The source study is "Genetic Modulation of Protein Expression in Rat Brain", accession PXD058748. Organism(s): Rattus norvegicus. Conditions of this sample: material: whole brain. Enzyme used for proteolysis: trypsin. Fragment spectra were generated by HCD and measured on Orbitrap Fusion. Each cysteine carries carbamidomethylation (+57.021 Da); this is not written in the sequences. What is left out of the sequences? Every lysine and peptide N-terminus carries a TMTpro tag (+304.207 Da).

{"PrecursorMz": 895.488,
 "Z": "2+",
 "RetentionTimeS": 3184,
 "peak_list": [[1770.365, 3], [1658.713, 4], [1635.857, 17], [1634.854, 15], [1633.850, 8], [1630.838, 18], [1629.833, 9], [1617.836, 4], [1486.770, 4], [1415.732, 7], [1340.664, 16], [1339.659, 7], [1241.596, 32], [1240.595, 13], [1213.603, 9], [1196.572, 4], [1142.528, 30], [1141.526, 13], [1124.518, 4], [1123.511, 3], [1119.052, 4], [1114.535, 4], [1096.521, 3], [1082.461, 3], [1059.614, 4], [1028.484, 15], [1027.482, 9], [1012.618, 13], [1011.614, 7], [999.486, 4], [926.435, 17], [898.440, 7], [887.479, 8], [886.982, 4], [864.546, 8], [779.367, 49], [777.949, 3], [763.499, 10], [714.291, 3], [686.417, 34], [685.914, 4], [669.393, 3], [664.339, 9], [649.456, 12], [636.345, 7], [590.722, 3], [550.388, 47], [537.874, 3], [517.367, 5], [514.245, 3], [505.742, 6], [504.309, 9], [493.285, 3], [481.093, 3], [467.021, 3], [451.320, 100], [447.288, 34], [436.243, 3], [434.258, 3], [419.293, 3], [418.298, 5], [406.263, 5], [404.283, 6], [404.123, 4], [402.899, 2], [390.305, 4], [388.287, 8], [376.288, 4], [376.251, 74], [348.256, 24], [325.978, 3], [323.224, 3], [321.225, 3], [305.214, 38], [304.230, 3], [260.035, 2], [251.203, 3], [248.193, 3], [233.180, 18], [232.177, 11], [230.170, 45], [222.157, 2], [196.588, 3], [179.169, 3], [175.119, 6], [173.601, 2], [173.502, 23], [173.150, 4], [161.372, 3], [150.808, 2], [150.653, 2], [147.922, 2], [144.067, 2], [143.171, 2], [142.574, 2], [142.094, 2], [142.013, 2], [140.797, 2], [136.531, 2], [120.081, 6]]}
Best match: AAGCDFTNVVK (prob. 99%)
Mods: only the fixed ones; Share of listed intensity explained: 51%; Observed mass: 1788.961 Da
Fragment ions:
451.320: y1
376.251: b1
779.367: b5
550.388: y2
305.214: intact tag
447.288: b2
348.256: a1
926.435: b6
1141.526: b8
1240.595: b9
649.456: y3
763.499: y4
664.339: b4
504.309: b3
1027.482: b7
887.479: precursor-NH3(2+) M+1
864.546: y5
898.440: a6
1339.659: b10
1011.614: y6
636.345: a4
120.081: F immonium
886.982: precursor-NH3(2+)
999.486: a7
1124.518: b8-H2O M+1
404.123: internal AGCD
1123.511: b8-H2O
419.293: a2